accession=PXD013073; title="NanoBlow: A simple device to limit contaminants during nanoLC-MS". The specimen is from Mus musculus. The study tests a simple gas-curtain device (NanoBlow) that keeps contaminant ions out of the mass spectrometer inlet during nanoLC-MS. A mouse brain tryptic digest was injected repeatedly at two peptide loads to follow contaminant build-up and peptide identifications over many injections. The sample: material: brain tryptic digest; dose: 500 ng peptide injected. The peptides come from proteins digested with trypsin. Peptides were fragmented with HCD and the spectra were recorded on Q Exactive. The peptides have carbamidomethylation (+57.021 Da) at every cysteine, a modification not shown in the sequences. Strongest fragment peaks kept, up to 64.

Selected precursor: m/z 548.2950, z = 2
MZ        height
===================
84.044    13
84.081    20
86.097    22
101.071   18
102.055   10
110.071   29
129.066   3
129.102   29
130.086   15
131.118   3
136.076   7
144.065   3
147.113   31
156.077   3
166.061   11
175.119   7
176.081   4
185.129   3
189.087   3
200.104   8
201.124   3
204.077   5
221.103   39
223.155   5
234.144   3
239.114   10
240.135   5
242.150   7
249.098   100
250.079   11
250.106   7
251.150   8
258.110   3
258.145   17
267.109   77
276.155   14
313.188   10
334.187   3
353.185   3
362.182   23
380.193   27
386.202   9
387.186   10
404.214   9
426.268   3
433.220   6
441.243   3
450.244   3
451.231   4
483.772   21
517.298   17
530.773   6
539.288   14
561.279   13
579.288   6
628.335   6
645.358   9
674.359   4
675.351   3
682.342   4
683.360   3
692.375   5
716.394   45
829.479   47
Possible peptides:
#1 EHLAQLQEK, 99%
Formula: C47H78N14O16 | Intensity explained: 84% | Backbone bonds with an ion: 8 of 8 | Protein: Phytanoyl-CoA hydroxylase-interacting protein (Phyhip, Q8K0S0) | Residues: 118-126 | Species: Mus musculus | Measured neutral mass: 1094.575 Da
Peak assignments:
mz,ion
84.044,Imm-E-18
84.081,Imm-K-17
86.097,Imm-L/I
101.071,Imm-Q
102.055,a_1
110.071,Imm-H
129.102,y_1-18
130.086,y_1-17
147.113,y_1
185.129,int(LA)
200.104,int(AQ)
223.155,int(HL-28)
239.114,a_2
242.150,int(QL)
249.098,b_2-18
251.150,int(HL)
258.110,int(QE)
258.145,y_2-18
267.109,b_2
276.155,y_2
313.188,int(LAQ)
362.182,b_3-18
380.193,b_3
386.202,y_3-18
387.186,y_3-17
404.214,y_3
426.268,int(LAQL)
433.220,b_4-18
441.243,int(AQLQ)
450.244,int(HLAQ)
451.231,b_4
483.772,y_8^2+
517.298,y_4
539.288,precursor-18^2+
561.279,b_5-18
579.288,b_5
628.335,y_5-17
645.358,y_5
674.359,b_6-18
675.351,b_6-17
692.375,b_6
716.394,y_6
829.479,y_7